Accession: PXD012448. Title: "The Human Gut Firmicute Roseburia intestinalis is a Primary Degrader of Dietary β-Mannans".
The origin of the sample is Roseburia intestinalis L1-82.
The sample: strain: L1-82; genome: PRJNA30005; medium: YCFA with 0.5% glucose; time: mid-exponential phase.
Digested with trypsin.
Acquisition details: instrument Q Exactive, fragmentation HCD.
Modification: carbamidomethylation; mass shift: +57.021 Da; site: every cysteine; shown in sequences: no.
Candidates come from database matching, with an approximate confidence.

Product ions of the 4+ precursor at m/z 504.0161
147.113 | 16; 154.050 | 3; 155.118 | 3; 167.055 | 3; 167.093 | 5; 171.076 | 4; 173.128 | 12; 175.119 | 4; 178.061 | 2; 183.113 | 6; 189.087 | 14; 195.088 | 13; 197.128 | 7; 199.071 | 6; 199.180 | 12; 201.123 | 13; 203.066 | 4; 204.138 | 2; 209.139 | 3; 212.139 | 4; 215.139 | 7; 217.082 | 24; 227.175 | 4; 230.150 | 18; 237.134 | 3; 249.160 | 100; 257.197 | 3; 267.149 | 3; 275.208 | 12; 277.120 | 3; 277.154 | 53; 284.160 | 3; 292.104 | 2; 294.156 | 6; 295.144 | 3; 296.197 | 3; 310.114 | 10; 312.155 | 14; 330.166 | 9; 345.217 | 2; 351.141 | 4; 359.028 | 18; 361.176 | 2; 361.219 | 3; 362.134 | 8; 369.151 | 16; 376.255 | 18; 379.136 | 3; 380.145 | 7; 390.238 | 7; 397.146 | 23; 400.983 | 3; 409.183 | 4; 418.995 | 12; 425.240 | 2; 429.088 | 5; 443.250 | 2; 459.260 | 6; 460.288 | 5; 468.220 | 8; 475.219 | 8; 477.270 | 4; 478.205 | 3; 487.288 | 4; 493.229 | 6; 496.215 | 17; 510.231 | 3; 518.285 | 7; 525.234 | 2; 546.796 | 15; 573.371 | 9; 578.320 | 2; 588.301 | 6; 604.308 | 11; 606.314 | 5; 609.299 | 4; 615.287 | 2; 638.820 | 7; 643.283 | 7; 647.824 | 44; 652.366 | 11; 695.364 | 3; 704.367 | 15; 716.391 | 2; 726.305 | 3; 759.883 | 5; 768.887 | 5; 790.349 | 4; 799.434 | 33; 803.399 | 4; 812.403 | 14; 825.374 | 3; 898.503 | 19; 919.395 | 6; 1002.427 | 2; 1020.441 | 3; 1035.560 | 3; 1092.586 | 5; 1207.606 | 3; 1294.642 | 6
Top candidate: YLLSEISDGHVFFETKK
Estimated confidence: 99%
Modified residues: none
Backbone bonds with an ion: 14 of 16
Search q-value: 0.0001
Precursor neutral mass: 2012.035 Da
Order not shown by the fragments: Y1-L2, F13-E14
Interpreted peaks: y_1 at 147.113, y_2 at 275.208, y_3 at 376.255, y_5 at 652.366, y_6 at 799.434, y_6³⁺ at 267.149, y_7 at 898.503, y_8 at 1035.560, y_8²⁺ at 518.285, y_9 at 1092.586, y_9²⁺ at 546.796, y_10 at 1207.606, y_10²⁺ at 604.308, y_11 at 1294.642, y_11²⁺ at 647.824, y_12²⁺ at 704.367, y_13²⁺ at 768.887, y_14²⁺ at 812.403, b_2 at 277.154, b_3 at 390.238, b_4 at 477.270, b_5 at 606.314, y_2-H2O at 257.197, y_4-H2O at 487.288, y_11-H2O²⁺ at 638.820, y_12-H2O²⁺ at 695.364, y_13-H2O²⁺ at 759.883, y_14-H2O²⁺ at 803.399, b_4-H2O at 459.260, b_5-H2O at 588.301, a_2 at 249.160, a_5 at 578.320, GH-CO internal at 167.093, LS-CO internal at 173.128, LS-H2O internal at 183.113, SE-CO internal at 189.087, GH internal at 195.088, SE-H2O internal at 199.071, LL-CO internal at 199.180, LS internal at 201.123, SD internal at 203.066, HV-CO internal at 209.139, TK-H2O internal at 212.139, SE internal at 217.082, LL internal at 227.175, TK internal at 230.150, HV internal at 237.134, FE internal at 277.120, GHV internal at 294.156, FF internal at 295.144, DGH internal at 310.114, LSE-H2O internal at 312.155, LSE internal at 330.166, SDGH internal at 397.146, DGHV internal at 409.183, LLSE internal at 443.250, FFET internal at 525.234